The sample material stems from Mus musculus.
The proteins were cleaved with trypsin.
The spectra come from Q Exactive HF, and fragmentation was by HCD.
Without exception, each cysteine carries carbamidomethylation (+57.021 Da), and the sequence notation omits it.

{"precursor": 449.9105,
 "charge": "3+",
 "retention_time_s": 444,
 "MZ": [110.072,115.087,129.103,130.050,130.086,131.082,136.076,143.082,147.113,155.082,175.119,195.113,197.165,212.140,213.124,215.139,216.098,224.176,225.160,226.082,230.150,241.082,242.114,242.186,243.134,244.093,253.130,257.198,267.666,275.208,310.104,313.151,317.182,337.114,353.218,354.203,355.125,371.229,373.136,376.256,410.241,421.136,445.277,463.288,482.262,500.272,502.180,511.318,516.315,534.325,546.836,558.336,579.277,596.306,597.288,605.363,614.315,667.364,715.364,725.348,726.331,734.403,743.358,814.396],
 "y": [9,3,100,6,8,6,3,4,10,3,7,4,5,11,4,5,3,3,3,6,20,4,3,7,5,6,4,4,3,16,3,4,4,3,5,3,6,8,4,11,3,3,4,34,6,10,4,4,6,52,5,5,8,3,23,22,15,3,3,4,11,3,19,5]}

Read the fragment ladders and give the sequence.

The precursor's neutral mass is 1346.710 Da, given m/z 449.9105 and charge 3+.

Stepping through the y ions from the C-terminus, beginning from water plus a proton (19.018):
y1 147.113: +128.095 = K
y2 275.208: +128.095 = K
y3 376.256: +101.048 = T
y4 463.288: +87.032 = S
y5 534.325: +71.037 = A
y6 605.363: +71.038 = A
y7 734.403: +129.040 = E
From the last y ion to the whole peptide (MH+): 613.31 = an unassigned stretch

b series, reading in from the N-terminus, initial value a proton (1.007):
b2 242.186: +241.179 = possibly K + L/I (order not shown)
b3 371.229: +129.043 = E
b4 500.272: +129.043 = E
b5 614.315: +114.043 = N
b6 743.358: +129.043 = E
b7 814.396: +71.038 = A

These steps get as far as (241.179 Da)EENEAASTKK, leaving the gaps open.

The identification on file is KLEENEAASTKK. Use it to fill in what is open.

Gap 241.179 -> KL (241.179)
The peptide's calculated mass is 1346.704 Da.

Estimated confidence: very strong, 99%
Fragment assignments:
- int. AA-CO, 115.087
- y1-H2O, 129.103
- y1-NH3, 130.086
- int. AA, 143.082
- y1, 147.113
- int. TK-H2O, 212.140
- int. LE-CO, 215.139
- int. EN-CO, 216.098
- b2-H2O, 224.176
- b2-NH3, 225.160
- int. EN-H2O, 226.082
- int. TK, 230.150
- b2, 242.186
- int. LE, 243.134
- int. EN, 244.093
- y2-H2O, 257.198
- y5^2, 267.666
- y2, 275.208
- int. STK, 317.182
- b3-H2O, 353.218
- b3-NH3, 354.203
- int. EEN-H2O, 355.125
- b3, 371.229
- int. EEN, 373.136
- y3, 376.256
- y4-H2O, 445.277
- y4, 463.288
- b4-H2O, 482.262
- b4, 500.272
- int. EENE, 502.180
- y5-H2O, 516.315
- y5, 534.325
- b5-H2O, 596.306
- b5-NH3, 597.288
- y6, 605.363
- b5, 614.315
- a6, 715.364
- b6-H2O, 725.348
- b6-NH3, 726.331
- y7, 734.403
- b6, 743.358
- b7, 814.396